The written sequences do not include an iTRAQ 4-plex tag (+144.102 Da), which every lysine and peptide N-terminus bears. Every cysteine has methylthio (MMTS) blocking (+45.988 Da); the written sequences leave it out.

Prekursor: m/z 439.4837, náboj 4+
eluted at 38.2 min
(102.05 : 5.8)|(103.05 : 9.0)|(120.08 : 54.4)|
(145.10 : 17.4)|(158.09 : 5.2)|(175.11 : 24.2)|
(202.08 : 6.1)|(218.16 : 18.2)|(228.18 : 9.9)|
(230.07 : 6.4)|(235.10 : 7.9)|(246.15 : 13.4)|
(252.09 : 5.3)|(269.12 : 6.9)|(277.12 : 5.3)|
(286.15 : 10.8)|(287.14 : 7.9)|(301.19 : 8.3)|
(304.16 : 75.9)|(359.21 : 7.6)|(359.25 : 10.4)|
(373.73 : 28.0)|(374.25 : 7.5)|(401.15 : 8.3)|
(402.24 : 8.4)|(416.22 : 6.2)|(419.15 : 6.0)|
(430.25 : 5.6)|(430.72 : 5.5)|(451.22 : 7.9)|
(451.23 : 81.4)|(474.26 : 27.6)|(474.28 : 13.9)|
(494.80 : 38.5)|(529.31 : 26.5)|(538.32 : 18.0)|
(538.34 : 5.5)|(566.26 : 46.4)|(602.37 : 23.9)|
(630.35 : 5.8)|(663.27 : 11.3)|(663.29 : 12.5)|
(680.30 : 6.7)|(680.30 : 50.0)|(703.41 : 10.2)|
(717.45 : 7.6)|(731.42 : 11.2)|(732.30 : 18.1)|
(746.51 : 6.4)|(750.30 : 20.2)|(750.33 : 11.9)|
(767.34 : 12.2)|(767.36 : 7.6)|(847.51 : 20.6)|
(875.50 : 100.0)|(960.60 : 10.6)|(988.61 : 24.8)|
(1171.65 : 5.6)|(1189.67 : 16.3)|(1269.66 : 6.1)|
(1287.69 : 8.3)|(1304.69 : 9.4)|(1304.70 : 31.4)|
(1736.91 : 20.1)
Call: TLDKELSNDFER [99%]
Modifications: only the fixed ones; Formula: C70[13C]6H123N19[15N]2O26; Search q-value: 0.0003; Neutral mass: 1753.906 Da; Order taken from the database: E11-R12
Ions assigned: 304.16 = y2 | 451.23 = y3 | 566.26 = y4 | 680.30 = y5 | 767.34 = y6 | 246.15 = b1 | 359.25 = b2 | 474.26 = b3 | 373.73 = b4^2 | 875.50 = b5 | 494.80 = b6^2 | 538.32 = b7^2 | 1189.67 = b8 | 1304.70 = b9 | 286.15 = y2-H2O | 287.14 = y2-NH3 | 663.27 = y5-NH3 | 750.30 = y6-NH3 | 529.31 = b7-H2O^2 | 1171.65 = b8-H2O | 218.16 = a1 | 847.51 = a5 | 630.35 = int. LDKE

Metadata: The sample is from Arabidopsis thaliana. Proteolysis was carried out with trypsin. Instrument for these spectra: TripleTOF 5600.